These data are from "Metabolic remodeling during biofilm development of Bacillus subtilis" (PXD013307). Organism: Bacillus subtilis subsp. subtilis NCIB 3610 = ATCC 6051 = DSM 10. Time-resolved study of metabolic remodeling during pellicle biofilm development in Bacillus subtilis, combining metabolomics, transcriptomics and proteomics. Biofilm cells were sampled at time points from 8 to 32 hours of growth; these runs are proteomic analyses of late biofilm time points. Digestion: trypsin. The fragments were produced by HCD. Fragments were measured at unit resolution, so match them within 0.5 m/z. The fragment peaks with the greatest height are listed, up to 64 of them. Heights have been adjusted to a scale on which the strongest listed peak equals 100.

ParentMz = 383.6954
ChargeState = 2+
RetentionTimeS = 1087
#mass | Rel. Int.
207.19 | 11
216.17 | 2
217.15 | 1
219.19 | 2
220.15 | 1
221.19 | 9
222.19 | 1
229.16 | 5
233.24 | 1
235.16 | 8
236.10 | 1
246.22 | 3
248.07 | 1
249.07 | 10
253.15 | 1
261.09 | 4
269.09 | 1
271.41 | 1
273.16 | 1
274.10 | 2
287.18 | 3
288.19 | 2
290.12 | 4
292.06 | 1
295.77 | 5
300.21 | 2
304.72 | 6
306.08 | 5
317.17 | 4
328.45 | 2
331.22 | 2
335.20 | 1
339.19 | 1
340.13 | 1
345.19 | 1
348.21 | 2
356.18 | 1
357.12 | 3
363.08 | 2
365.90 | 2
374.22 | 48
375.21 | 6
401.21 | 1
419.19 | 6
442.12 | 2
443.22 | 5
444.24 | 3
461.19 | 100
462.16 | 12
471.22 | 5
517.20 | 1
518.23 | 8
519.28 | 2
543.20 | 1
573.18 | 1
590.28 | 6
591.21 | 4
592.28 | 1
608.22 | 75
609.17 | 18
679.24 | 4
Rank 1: SAFSGAAR
ID confidence: secure, 99%
Close rivals: n/a
Mods: none | Elemental formula: C32H51N11O11 | Mass error: -0.9 ppm | Explained intensity: 67% | Cleavages seen: 6 of 7 | From protein: Pulcherriminic acid synthase (cypX, O34926)
Interpreted peaks: y2-NH3 229.16 | y2 246.22 | y3-NH3 300.21 | b3 306.08 | y3 317.17 | y4-NH3 357.12 | y4 374.22 | y5-H2O 443.22 | y5 461.19 | y5 isotope 462.16 | y6-H2O 590.28 | y6 608.22 | y6 isotope 609.17 | y7 679.24